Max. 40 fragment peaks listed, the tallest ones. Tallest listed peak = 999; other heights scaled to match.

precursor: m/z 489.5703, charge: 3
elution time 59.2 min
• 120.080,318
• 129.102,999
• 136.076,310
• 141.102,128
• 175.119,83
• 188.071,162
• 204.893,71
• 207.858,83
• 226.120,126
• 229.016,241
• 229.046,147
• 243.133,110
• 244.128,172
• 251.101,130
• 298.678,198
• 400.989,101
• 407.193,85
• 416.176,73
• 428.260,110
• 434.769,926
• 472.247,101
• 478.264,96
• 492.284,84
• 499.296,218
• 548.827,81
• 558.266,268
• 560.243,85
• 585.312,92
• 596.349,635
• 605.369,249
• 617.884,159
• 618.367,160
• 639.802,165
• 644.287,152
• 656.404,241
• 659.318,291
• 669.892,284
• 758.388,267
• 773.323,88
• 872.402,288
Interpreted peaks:
b2 244.128
b4 416.176
b6 644.287
b7 773.323
b8 872.402
b10^2+ 558.266
b11^2+ 639.802
b2-H2O 226.120
imm Y 136.076
Top candidate: KN(deam)GDLDEVKDYVA
Est. probability: 0.98
Lower-ranked matches: none found
Molecular formula: C63H99N15O25
Calculated monoisotopic mass: 1465.6937 Da
Mass error: -3.1 ppm
Bond coverage: 7 of 12
Protein's organism: Homo sapiens
Neutral mass: 1465.689 Da
Order not fixed by the main ion series: K1-N2, G3-D4, L5-D6, K9-D10, V12-A13

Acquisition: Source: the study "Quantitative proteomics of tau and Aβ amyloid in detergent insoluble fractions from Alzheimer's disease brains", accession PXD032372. The sample was sourced from Homo sapiens. Conditions of this sample: material: frontal cortex; clinical group: Alzheimer's disease. Protease for the digest: Lys-N. Mass spectrometer Orbitrap Eclipse, fragmentation HCD.